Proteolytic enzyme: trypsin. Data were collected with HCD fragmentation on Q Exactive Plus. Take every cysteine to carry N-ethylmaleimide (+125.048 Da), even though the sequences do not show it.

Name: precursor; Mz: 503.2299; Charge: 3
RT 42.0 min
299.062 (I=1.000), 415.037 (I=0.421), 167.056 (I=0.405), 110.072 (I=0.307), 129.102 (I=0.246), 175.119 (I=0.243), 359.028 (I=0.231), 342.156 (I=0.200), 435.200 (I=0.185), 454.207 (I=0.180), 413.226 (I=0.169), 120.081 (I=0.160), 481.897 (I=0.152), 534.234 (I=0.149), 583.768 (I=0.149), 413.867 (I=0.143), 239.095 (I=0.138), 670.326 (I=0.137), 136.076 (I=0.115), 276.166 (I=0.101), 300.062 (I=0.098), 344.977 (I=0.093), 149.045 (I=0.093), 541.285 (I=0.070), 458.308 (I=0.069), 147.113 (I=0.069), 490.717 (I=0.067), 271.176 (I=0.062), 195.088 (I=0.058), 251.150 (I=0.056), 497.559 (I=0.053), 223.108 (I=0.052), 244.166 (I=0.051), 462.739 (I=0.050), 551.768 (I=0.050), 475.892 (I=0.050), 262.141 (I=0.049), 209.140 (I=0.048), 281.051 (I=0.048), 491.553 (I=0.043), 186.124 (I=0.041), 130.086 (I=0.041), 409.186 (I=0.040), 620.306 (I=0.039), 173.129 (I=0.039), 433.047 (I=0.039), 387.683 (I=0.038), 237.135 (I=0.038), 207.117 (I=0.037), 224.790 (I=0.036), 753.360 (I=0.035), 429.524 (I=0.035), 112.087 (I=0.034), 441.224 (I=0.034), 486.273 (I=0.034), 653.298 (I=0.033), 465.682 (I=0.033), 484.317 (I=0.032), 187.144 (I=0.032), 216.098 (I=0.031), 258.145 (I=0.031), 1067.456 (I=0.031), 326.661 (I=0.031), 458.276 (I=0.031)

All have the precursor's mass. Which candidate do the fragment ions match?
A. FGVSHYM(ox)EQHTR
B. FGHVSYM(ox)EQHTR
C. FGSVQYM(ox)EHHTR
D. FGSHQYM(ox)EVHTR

Which one? B, FGHVSYM(ox)EQHTR.

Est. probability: 99%
Matched peaks: 175.12 y(1); 276.17 y(2); 413.23 y(3); 207.12 y(3)++; 541.29 y(4); 670.33 y(5); 409.19 y(6)++; 490.72 y(7)++; 1067.46 y(8); 534.23 y(8)++; 583.77 y(9)++; 435.20 y(10)+++; 454.21 y(11)+++; 342.16 b(3); 441.22 b(4); 262.14 y(4)-H2O++; 653.30 y(5)-NH3; 326.66 y(5)-H2O++; 753.36 y(6)-CH4SO; 551.77 y(9)-CH4SO++; 481.90 prec-CH4SO+++; 497.56 prec-NH3+++; 110.07 imm. H; 112.09 imm. R-NH3; 120.08 imm. F; 136.08 imm. Y